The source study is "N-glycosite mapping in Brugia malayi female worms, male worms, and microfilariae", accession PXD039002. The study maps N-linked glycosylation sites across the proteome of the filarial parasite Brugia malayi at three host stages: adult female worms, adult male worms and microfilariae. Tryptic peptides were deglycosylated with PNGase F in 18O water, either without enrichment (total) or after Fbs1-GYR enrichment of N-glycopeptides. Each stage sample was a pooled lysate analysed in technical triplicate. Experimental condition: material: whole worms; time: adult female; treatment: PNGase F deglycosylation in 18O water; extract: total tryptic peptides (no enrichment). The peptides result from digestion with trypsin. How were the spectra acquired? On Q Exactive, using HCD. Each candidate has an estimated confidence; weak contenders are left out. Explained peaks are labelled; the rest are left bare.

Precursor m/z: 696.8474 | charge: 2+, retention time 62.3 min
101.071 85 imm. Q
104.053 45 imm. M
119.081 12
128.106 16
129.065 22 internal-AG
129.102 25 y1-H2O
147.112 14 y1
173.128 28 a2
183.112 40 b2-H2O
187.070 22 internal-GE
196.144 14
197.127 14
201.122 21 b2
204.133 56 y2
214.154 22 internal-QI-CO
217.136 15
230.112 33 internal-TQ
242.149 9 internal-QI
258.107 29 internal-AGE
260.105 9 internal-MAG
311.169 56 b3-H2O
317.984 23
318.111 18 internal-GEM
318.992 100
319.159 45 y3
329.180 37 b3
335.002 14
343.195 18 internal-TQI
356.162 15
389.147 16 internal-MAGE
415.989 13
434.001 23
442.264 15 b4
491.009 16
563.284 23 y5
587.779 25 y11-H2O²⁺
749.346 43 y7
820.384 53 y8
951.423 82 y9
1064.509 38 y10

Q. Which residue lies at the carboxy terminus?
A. It is lysine (K).

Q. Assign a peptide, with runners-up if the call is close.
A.
* VTQIMAGEMIDGK, probability 99%

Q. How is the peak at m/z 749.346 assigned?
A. The annotation at m/z 749.346 is y7, which stands for the last 7 residues (GEMIDGK), charge 1+.

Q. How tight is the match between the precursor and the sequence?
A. +1.0 ppm, based on a calculated m/z of 696.8467.

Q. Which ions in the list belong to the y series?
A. y1, y2, y3, y5, y7, y8, y9 and y10.

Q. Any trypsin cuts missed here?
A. The peptide contains none.